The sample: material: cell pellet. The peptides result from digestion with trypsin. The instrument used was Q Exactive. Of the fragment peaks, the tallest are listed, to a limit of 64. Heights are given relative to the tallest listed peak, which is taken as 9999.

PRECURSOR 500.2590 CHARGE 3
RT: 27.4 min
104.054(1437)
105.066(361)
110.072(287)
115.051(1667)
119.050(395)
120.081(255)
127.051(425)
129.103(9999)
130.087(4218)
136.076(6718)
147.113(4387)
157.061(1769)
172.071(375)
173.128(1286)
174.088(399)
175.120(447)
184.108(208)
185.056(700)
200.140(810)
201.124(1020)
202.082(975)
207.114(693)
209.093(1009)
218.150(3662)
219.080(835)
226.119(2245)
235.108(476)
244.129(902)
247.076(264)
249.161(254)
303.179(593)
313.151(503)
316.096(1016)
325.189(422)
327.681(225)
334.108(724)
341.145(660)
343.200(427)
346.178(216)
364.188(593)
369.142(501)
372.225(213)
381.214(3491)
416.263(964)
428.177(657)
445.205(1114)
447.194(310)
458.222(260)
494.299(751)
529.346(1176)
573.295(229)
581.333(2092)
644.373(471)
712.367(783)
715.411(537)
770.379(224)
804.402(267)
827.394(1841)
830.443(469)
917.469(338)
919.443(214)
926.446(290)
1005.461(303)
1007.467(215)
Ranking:
1. SNKDKVDMSIYAK, 99%
Mods: none
Formula: C64H107N17O22S
Calculated monoisotopic mass: 1497.7497 Da
Precursor mass error: +3.6 ppm
Matched intensity: 74%
Bond coverage: 10 of 12
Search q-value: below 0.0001
Observed mass: 1497.755 Da
Stretches of unproven order: S1-N2, K3-D4
Matched peaks: y1 = 147.113 | y2 = 218.150 | y3 = 381.214 | y4 = 494.299 | y5 = 581.333 | y6 = 712.367 | y7 = 827.394 | b2 = 202.082 | b4 = 445.205 | b5 = 573.295 | b9 = 1005.461 | y1-H2O = 129.103 | y1-NH3 = 130.087 | y2-H2O = 200.140 | y2-NH3 = 201.124 | y3-NH3 = 364.188 | b2-NH3 = 185.056 | b3-NH3 = 313.151 | b4-NH3 = 428.177 | b6-H2O 2+ = 327.681 | b7-NH3 = 770.379 | a2 = 174.088 | internal YA-CO = 207.114 | internal MS = 219.080 | internal YA = 235.108 | internal KD = 244.129 | internal DM = 247.076 | internal DMS-H2O = 316.096 | internal DMS = 334.108 | internal DKV = 343.200 | internal KDK = 372.225 | internal DMSI = 447.194 | internal DKVD = 458.222 | immonium M = 104.054 | immonium Y = 136.076